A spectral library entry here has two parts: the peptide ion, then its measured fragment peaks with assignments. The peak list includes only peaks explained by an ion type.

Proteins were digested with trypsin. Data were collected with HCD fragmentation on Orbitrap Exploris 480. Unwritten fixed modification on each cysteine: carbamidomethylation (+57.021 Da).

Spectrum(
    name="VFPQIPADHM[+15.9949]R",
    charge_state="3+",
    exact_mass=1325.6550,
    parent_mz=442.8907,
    ms2={101.071: (4, "Q immonium"), 110.071: (10, "H immonium"), 120.081: (100, "F immonium"), 175.119: (12, "y1"), 219.149: (32, "a2"), 247.144: (6, "b2"), 339.202: (12, "int. PQI"), 371.666: (5, "y6++"), 395.215: (3, "y3-CH4SO"), 459.215: (4, "y3"), 540.765: (5, "y9++"), 678.329: (21, "y6-CH4SO"), 742.329: (29, "y6"), 791.411: (4, "y7-CH4SO"), 855.414: (7, "y7")}
)
Reliability: firm

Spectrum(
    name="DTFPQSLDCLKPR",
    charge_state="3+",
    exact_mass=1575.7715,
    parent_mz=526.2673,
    ms2={101.071: (7, "Q immonium"), 120.081: (100, "F immonium"), 175.119: (7, "y1"), 189.087: (15, "a2"), 199.071: (13, "b2-H2O"), 217.082: (18, "b2"), 272.171: (13, "y2"), 313.151: (5, "int. PQS"), 346.141: (10, "b3-H2O"), 400.268: (4, "y3"), 405.216: (4, "y10+++"), 494.766: (6, "y8++"), 549.784: (3, "y9-H2O++"), 550.285: (6, "y9-NH3++"), 558.794: (5, "y9++"), 607.321: (36, "y10++"), 673.384: (9, "y5"), 680.860: (4, "y11++"), 788.405: (11, "y6"), 901.489: (5, "y7"), 988.522: (25, "y8"), 1116.585: (5, "y9")}
)
Reliability: firm

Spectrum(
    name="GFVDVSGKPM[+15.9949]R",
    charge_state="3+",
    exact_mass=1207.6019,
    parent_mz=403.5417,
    ms2={112.087: (2, "R-NH3 immonium"), 120.081: (100, "F immonium"), 129.112: (2, "R immonium"), 158.092: (4, "y1-NH3"), 175.119: (35, "y1"), 177.102: (39, "a2"), 205.097: (11, "b2"), 276.166: (8, "a3"), 346.180: (3, "y6++"), 355.207: (4, "y3-CH4SO"), 419.205: (7, "y3"), 421.226: (2, "y8-CH4SO++"), 453.230: (4, "y8++"), 470.763: (3, "y9-CH4SO++"), 502.762: (4, "y9++"), 604.329: (4, "y5"), 605.282: (3, "b6"), 691.353: (9, "y6")}
)
Reliability: firm